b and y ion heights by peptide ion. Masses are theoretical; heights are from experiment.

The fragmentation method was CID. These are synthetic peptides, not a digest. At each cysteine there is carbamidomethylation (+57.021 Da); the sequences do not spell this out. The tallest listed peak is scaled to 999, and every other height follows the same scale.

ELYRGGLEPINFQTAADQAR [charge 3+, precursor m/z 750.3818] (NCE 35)
246.1561	30	y2
338.6743	10	b6(2+)
374.2146	50	y3
430.7147	30	y8(2+)
459.7376	10	b8(2+)
489.2416	250	y4
504.2489	70	y9(2+)
508.2640	70	b9(2+)
560.2787	380	y5
561.2703	220	y10(2+)
562.2984	60	b4
564.8060	90	b10(2+)
617.8124	20	y11(2+)
619.3198	20	b5
621.8275	260	b11(2+)
631.3158	400	y6
666.3387	599	y12(2+)
676.3413	70	b6
695.3617	659	b12(2+)
732.3635	999	y7
759.3910	60	b13(2+)
787.4021	30	y14(2+)
789.4254	80	b7
809.9149	360	b14(2+)
844.4235	70	y16(2+)
845.4334	270	b15(2+)
860.4221	250	y8
880.9520	270	b16(2+)
918.4680	500	b8
922.4741	10	y17(2+)
938.4654	80	b17(2+)
1002.4947	110	b18(2+)
1004.0058	80	y18(2+)
1007.4905	130	y9
1015.5208	20	b9
1038.0133	50	b19(2+)
1121.5334	120	y10
1128.6047	200	b10
1242.6477	70	b11
1331.6703	10	y12
1389.7162	20	b12

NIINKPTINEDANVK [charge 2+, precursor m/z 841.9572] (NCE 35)
341.2183	50	b3
360.2242	10	y3
431.2613	80	y4
455.2613	30	b4
546.2882	30	y5
550.7828	20	y10(2+)
583.3562	20	b5
614.8303	40	y11(2+)
626.8303	10	b11(2+)
671.8517	70	y12(2+)
675.3308	20	y6
680.4090	10	b6
719.3702	40	b13(2+)
728.3937	160	y13(2+)
768.9045	60	b14(2+)
781.4567	10	b7
784.9358	20	y14(2+)
789.3737	80	y7
894.5407	50	b8
902.4578	20	y8
1003.5055	30	y9
1100.5582	999	y10
1137.6262	20	b10
1228.6532	100	y11
1252.6532	100	b11
1323.6903	10	b12
1342.6962	140	y12
1437.7333	20	b13
1455.7802	40	y13
1536.8016	20	b14

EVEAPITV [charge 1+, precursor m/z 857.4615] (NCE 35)
358.1609	10	b3
429.1980	999	b4
500.3079	200	y5
526.2507	40	b5
629.3505	70	y6
639.3348	350	b6
740.3825	619	b7

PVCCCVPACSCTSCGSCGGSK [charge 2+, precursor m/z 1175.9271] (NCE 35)
517.1898	20	b4
652.2719	30	y7
677.2204	50	b5
776.2888	190	b6
812.3026	30	y8
899.3346	40	y9
944.3787	40	b8
997.8512	20	y18(2+)
1000.3823	40	y10
1077.8666	70	y19(2+)
1104.4093	50	b9
1127.4008	10	y20(2+)
1160.4130	30	y11
1247.4449	90	y12
1351.4720	20	b11
1407.4756	80	y13
1452.5197	10	b12
1478.5127	30	y14
1539.5518	20	b13
1575.5654	999	y15
1674.6339	50	y16
1699.5824	20	b14
1834.6646	20	y17
1843.6359	10	b16
1994.6952	30	y18

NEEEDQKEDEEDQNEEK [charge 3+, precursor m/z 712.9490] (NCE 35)
203.1026	10	y3(2+)
244.0928	120	b2
276.1554	80	y2
373.1354	100	b3
381.6669	20	y6(2+)
405.1980	30	y3
437.1829	30	b7(2+)
446.1881	20	y7(2+)
502.1780	110	b4
510.7094	70	y8(2+)
519.2409	90	y4
559.2177	80	b9(2+)
568.2229	10	y9(2+)
617.2050	80	b5
623.7390	80	b10(2+)
647.2995	100	y5
688.2603	130	b11(2+)
696.7917	240	y11(2+)
745.2635	140	b6
760.8210	20	y12(2+)
762.3264	210	y6
809.8030	50	b13(2+)
818.3345	90	y13(2+)
866.8245	30	b14(2+)
882.8558	330	y14(2+)
891.3690	130	y7
931.3458	30	b15(2+)
947.3771	999	y15(2+)
995.8671	50	b16(2+)
1002.4011	50	b8
1011.8984	60	y16(2+)
1020.4116	80	y8
1135.4386	50	y9
1618.5988	30	b13

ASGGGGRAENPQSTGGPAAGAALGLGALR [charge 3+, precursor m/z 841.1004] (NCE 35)
288.2030	20	y2
359.2401	50	y3
416.2616	150	y4
477.7230	30	b11(2+)
529.3456	110	y5
541.7523	110	b12(2+)
543.2634	40	b7
569.3406	260	y13(2+)
585.2683	80	b13(2+)
586.3671	529	y6
597.8513	50	y14(2+)
614.3005	40	b8
626.3621	80	y15(2+)
635.7922	120	b14(2+)
664.3029	50	b15(2+)
676.8859	90	y16(2+)
692.8137	140	b16(2+)
699.4512	280	y7
720.4019	120	y17(2+)
741.3400	60	b17(2+)
743.3431	120	b9
770.4883	480	y8
776.8586	160	b18(2+)
784.4312	70	y18(2+)
812.3771	859	b19(2+)
832.9576	210	y19(2+)
857.3860	410	b10
876.4064	190	b21(2+)
889.9790	150	y20(2+)
898.5469	999	y10
911.9250	230	b22(2+)
954.4388	80	b11
968.4670	509	b23(2+)
969.5840	430	y11
990.0189	30	y22(2+)
996.9777	180	b24(2+)
1040.6211	70	y12
1053.5198	240	b25(2+)
1068.0695	30	y23(2+)
1082.0305	250	b26(2+)
1082.4973	60	b12
1096.5802	30	y24(2+)
1117.5491	80	b27(2+)
1137.6738	300	y13
1153.6017	40	y26(2+)
1169.5294	90	b13
1174.0911	60	b28(2+)
1182.1123	10	y27(2+)
1194.6953	80	y14
1251.7168	200	y15
1270.5770	80	b14
1327.5985	70	b15
1352.7645	60	y16
1384.6200	110	b16
1439.7965	50	y17